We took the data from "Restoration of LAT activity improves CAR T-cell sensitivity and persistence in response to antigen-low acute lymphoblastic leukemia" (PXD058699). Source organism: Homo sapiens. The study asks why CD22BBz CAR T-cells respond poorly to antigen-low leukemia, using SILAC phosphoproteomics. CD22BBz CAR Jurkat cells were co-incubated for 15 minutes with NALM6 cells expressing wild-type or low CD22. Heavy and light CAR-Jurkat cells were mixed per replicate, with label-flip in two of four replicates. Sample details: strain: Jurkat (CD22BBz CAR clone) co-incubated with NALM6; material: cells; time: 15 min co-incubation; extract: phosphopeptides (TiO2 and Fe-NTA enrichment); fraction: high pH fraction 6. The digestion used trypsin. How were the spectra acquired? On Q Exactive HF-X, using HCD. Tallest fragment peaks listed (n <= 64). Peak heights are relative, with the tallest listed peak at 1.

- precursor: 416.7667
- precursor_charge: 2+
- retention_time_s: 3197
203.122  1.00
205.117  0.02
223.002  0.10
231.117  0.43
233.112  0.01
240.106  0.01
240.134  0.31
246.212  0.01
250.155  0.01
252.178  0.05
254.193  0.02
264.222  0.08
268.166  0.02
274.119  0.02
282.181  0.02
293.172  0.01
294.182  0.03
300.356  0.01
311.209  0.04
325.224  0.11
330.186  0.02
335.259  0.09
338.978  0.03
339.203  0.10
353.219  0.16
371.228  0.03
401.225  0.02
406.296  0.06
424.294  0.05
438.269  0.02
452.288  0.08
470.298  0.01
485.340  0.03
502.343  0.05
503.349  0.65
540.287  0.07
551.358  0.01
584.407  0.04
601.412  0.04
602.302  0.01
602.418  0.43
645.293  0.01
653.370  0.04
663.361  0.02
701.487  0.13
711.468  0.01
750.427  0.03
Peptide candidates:
#1 MVVPAALK(+4) (0.99)
Modifications: a SILAC label on K8; Elemental formula: C38H65[2H]4N9O9S; Calculated mass: 831.5190 Da; Precursor error: -0.2 ppm; Explained intensity: 77%; Bond coverage: 6 of 7; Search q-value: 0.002; Neutral mass: 831.519 Da; Residues whose order the peaks leave open: L7-K8
Assigned peaks: {"264.222": "y2", "335.259": "y3", "406.296": "y4", "503.349": "y5", "252.178": "y5++", "602.418": "y6", "701.487": "y7", "231.117": "b2", "330.186": "b3", "246.212": "y2-H2O", "203.122": "a2", "240.134": "internal PAA", "268.166": "internal VPA", "339.203": "internal VPAA", "353.219": "internal PAAL"}